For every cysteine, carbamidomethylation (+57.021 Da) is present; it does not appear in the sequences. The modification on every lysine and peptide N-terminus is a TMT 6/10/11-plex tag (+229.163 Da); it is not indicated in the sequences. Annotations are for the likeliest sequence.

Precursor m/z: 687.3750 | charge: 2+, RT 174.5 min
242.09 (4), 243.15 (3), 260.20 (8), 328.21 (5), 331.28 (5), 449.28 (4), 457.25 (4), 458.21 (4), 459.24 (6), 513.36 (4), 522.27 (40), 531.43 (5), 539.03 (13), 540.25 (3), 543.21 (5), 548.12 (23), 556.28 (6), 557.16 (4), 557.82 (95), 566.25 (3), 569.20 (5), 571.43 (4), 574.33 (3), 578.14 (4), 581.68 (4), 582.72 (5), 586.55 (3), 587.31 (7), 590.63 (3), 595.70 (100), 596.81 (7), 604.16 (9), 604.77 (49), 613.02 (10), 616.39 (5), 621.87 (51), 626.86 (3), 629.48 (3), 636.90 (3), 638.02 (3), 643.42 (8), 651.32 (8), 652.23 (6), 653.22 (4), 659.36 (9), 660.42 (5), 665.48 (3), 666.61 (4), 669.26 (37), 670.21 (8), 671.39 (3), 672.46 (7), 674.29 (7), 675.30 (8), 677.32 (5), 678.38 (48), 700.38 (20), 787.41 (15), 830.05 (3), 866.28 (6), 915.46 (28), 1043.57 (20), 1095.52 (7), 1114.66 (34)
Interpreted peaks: 260.20 = y2 | 331.28 = y3 | 459.24 = y4 | 674.29 = y6 | 700.38 = b4 | 915.46 = b6 | 1043.57 = b7 | 1114.66 = b8 | 242.09 = y2-H2O | 672.46 = a4 | 787.41 = y7 or b5 | 678.38 = precursor-H2O^2
Suggested sequence: IEDLSQQAQL, very strong
PTMs: only the fixed ones
Molecular formula: C56[13C]4H101N14[15N]O21
Neutral mass: 1372.735 Da

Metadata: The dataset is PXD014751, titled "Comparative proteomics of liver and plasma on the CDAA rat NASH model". In terms of species, the sample is from Rattus norvegicus. Experimental condition: strain: Han Wistar (RjHan:WI); time: 12 weeks on diet; diet: CDAA and CSAA animals mixed in one TMT plex. The proteins underwent trypsin digestion. These are CID spectra acquired on Orbitrap Fusion Lumos. Fragment m/z values are accurate only to about 0.5.